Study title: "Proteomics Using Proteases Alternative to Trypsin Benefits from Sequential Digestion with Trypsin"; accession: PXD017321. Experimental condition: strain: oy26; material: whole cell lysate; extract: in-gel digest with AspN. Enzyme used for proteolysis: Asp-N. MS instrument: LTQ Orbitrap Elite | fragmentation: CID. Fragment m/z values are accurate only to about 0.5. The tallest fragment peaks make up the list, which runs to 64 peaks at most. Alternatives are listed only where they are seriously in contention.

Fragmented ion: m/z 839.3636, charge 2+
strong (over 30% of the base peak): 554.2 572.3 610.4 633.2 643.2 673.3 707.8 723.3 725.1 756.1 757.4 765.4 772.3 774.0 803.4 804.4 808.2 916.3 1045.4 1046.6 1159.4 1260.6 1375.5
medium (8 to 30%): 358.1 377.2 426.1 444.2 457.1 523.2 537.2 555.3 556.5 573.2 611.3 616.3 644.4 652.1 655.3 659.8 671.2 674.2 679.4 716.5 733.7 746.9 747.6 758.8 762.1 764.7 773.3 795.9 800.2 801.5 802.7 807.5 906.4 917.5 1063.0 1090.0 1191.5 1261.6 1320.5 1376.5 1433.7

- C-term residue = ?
  Leucine or isoleucine [L/I].

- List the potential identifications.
  1. DIEEREGSENTDGNL 0.99

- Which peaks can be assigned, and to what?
  358.1 b3; 523.2 b9^2; 633.2 y6; 643.2 b5; 725.1 y13^2; 772.3 b6; 773.3 b6 iso1; 906.4 y9; 916.3 b8; 917.5 b8 iso1; 1045.4 b9; 1046.6 b9 iso1; 1159.4 b10; 1191.5 y11; 1260.6 b11; 1261.6 b11 iso1; 1320.5 y12; 1375.5 b12; 1376.5 b12 iso1

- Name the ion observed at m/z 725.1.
  Peak at m/z 725.1, assigned y13^2: the last 13 residues (EEREGSENTDGNL), charge 2+.

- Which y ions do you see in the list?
  y6, y9, y11, y12 and y13.

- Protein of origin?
  CUB1 family protein C30C2.08 (SPAC30C2.08, Q9P6K3), residues 443 to 457.

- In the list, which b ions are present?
  b3, b5, b6, b8, b9, b10, b11 and b12.